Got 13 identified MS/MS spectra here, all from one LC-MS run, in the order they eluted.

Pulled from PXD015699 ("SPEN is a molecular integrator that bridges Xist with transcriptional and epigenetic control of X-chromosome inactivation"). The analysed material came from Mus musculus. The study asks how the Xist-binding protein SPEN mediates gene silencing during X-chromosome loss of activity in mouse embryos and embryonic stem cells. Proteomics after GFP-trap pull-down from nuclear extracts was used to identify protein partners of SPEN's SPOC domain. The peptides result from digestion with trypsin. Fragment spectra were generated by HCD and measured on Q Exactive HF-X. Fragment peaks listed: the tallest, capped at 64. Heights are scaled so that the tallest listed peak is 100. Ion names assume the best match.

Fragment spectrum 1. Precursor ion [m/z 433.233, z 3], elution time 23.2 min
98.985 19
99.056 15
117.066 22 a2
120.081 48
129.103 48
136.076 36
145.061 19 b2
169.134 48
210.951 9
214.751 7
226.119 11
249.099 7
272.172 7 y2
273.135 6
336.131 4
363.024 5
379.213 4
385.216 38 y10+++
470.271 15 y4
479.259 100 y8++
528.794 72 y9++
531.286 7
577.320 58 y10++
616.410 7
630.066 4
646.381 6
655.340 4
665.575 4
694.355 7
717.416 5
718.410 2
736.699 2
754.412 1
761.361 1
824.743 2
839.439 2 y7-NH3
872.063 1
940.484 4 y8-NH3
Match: GSPVTTREPTPR
Certainty: good, 90%
Elemental formula: C54H92N18O19
Species: Mus musculus

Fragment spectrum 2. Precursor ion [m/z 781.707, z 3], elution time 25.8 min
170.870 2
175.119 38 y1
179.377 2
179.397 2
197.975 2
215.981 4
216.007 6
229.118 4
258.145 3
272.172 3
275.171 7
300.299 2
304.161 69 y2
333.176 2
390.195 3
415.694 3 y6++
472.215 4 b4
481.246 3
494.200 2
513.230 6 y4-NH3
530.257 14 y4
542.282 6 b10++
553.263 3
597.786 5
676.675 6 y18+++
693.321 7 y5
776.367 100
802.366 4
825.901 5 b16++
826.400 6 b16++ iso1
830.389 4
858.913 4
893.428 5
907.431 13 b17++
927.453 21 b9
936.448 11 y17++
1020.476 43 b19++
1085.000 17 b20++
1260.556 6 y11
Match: EGERGVIADRGSGTQHYPEER
Certainty: good, 90%
Elemental formula: C96H151N33O36
Species: Mus musculus

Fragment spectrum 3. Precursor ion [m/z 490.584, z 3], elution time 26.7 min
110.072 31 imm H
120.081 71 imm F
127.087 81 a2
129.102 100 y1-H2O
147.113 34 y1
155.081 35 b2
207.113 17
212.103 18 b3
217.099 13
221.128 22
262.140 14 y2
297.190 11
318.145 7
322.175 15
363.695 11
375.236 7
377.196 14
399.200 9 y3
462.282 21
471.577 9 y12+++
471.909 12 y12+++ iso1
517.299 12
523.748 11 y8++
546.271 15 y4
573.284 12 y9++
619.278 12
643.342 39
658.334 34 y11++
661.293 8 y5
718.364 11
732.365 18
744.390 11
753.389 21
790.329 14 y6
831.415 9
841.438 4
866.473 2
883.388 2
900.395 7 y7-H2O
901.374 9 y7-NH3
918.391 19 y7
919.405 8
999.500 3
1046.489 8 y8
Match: GPGLVKQEDFHDK
Certainty: firm, 99%
Elemental formula: C65H100N18O21
Species: Mus musculus

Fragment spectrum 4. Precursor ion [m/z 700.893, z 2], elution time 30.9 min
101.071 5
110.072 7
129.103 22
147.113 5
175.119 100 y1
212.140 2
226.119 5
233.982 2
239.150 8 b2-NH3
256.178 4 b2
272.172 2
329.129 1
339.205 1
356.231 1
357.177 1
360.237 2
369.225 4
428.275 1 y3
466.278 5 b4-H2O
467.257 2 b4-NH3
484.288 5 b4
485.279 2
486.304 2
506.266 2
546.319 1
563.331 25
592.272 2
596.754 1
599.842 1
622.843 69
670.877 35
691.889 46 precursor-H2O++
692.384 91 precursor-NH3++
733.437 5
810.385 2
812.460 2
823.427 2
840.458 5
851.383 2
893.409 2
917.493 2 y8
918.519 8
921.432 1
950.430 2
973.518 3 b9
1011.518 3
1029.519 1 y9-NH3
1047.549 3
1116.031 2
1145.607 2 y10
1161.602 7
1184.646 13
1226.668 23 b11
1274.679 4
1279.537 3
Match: VRVELSTGMPRR
Certainty: good, 90%
Elemental formula: C58H105N21O17S
Species: Mus musculus

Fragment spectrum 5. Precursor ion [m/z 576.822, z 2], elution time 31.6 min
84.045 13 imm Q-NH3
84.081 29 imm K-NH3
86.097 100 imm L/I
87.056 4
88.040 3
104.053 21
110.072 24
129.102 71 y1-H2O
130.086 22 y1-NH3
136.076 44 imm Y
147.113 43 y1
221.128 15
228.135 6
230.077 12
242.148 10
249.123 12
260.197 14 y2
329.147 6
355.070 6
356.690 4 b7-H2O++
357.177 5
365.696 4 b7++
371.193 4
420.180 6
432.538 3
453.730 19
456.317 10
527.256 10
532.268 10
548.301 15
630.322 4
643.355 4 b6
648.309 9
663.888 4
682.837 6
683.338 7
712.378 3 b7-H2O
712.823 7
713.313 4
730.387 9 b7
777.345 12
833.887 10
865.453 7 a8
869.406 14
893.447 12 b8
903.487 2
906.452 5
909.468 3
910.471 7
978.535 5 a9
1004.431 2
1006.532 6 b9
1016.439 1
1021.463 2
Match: SRSALQSYLK
Certainty: good, 90%
Elemental formula: C50H85N15O16
Species: Mus musculus

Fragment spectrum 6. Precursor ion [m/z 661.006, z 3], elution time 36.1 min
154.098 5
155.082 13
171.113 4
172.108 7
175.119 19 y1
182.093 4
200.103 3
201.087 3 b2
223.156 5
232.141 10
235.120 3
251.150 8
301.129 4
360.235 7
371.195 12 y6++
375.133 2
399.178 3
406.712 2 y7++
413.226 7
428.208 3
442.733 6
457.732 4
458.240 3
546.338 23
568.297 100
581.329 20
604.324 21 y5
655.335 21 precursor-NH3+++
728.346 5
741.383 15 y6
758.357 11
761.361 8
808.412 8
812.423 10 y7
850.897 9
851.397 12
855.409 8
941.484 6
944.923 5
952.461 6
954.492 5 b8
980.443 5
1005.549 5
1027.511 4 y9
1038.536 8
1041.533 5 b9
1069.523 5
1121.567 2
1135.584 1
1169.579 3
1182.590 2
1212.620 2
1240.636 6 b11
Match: EAELRQVQSQAHGLQMR
Certainty: good, 90%
Elemental formula: C81H137N29O27S
Species: Mus musculus

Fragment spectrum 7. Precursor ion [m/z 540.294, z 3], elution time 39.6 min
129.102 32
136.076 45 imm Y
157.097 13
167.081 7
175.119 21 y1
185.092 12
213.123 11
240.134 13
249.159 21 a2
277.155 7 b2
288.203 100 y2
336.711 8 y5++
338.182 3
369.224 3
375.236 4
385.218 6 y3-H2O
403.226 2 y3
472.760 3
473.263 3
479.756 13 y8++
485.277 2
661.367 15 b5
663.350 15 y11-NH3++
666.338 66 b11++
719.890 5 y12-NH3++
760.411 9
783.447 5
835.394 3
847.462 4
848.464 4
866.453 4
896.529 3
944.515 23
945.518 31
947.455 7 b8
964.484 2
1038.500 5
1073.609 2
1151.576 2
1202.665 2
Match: YIIRDNGDRIDLR
Certainty: firm, 99%
Elemental formula: C69H115N23O22
Species: Mus musculus

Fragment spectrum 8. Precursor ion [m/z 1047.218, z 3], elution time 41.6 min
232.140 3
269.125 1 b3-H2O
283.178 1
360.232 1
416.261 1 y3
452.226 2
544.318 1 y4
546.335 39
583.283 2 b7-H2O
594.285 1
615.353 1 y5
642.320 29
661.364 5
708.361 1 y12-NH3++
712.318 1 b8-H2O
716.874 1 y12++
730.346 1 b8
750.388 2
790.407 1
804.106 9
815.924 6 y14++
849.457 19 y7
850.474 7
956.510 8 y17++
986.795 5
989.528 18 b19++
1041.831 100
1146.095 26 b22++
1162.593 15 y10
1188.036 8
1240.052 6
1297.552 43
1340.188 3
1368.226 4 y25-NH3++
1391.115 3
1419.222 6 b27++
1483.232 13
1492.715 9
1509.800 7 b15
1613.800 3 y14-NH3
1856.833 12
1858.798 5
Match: GTQTGGVEQTRLPAIPTNRPSEPHAQLQR
Certainty: good, 90%
Elemental formula: C132H219N45O44
Species: Mus musculus

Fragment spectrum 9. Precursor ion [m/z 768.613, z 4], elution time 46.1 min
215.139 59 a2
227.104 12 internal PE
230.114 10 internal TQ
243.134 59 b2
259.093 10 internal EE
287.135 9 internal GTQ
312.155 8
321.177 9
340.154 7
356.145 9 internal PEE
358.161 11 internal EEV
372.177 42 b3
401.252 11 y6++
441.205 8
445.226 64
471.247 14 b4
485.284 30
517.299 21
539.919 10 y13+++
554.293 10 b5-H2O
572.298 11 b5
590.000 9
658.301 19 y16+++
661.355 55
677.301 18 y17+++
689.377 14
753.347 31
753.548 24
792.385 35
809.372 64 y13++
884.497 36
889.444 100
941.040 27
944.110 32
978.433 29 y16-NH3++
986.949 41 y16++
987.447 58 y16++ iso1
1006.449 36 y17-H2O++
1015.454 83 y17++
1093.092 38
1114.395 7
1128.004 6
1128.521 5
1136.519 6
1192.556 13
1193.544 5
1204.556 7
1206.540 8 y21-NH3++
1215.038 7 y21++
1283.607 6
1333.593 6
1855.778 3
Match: LEEVTAGTQLGPEEPCEQEDDNRSLRR
Certainty: good, 90%
Elemental formula: C124H203N39O50S
Species: Mus musculus

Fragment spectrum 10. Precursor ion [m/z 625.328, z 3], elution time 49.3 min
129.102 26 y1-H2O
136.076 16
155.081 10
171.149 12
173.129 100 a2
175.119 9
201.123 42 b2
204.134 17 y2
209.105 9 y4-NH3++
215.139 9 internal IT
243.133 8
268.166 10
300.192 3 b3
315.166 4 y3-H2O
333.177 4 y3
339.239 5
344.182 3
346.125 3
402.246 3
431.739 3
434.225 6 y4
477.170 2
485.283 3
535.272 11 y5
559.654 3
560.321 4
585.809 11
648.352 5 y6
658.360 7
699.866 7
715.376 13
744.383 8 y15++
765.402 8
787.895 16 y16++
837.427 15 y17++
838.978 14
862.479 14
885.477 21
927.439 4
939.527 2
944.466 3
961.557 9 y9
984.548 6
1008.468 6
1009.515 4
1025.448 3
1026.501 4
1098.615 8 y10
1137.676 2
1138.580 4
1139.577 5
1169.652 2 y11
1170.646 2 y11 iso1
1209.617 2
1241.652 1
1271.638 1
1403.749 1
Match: TVVSGSCAAHSLLITTEGK
Certainty: firm, 99%
Elemental formula: C79H136N22O28S
Species: Mus musculus

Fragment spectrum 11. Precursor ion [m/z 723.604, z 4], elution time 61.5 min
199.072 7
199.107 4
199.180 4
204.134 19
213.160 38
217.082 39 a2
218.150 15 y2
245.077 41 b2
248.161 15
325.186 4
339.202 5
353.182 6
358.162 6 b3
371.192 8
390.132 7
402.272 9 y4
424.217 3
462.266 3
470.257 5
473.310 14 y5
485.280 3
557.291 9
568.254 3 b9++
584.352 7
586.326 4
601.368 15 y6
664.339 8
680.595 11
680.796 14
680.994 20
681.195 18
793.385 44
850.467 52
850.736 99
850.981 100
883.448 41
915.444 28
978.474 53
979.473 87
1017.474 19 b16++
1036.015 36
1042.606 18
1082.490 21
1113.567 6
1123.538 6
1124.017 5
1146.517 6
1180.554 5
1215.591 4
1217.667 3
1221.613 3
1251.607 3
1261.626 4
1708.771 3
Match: DELQSERNYLWREENAEQQALAAK
Certainty: good, 90%
Elemental formula: C123H191N37O44
Species: Mus musculus

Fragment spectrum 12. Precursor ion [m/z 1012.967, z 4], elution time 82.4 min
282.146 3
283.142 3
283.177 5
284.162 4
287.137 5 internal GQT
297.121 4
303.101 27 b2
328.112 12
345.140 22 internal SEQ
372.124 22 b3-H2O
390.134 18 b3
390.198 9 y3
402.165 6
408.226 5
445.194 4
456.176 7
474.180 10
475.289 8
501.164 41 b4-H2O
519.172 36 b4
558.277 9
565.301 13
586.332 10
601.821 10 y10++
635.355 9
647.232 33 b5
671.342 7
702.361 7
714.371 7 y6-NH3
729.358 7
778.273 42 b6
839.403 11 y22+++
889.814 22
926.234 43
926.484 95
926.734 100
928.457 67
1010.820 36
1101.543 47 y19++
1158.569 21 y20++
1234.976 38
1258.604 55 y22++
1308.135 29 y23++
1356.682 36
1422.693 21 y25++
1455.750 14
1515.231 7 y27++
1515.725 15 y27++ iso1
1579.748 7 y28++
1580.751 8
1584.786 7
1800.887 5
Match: [+42.0106]-MESEQMLEGQTQVAENPHSEYGLTDSVERIVENEK
Certainty: good, 90%
Elemental formula: C168H266N46O66S2
Species: Mus musculus

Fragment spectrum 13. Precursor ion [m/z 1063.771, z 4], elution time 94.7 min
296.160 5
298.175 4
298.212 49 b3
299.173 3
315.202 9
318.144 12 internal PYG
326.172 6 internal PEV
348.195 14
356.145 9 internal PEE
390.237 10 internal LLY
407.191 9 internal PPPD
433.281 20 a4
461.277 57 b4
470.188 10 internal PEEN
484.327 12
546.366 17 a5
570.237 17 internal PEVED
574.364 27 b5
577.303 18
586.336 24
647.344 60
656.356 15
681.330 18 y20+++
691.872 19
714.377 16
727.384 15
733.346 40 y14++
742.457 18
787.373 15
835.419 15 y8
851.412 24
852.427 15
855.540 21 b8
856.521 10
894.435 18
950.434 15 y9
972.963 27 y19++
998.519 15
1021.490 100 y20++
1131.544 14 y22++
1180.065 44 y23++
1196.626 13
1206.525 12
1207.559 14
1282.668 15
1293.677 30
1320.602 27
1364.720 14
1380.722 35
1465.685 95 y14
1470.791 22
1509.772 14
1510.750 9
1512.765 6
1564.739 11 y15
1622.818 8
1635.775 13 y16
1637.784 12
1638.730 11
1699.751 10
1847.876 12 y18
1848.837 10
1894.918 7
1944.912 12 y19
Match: ALLYLPIAPEVEDPEENPYGPPPDAVPSSLMDEGASSEKK
Certainty: good, 90%
Elemental formula: C189H291N43O66S
Species: Mus musculus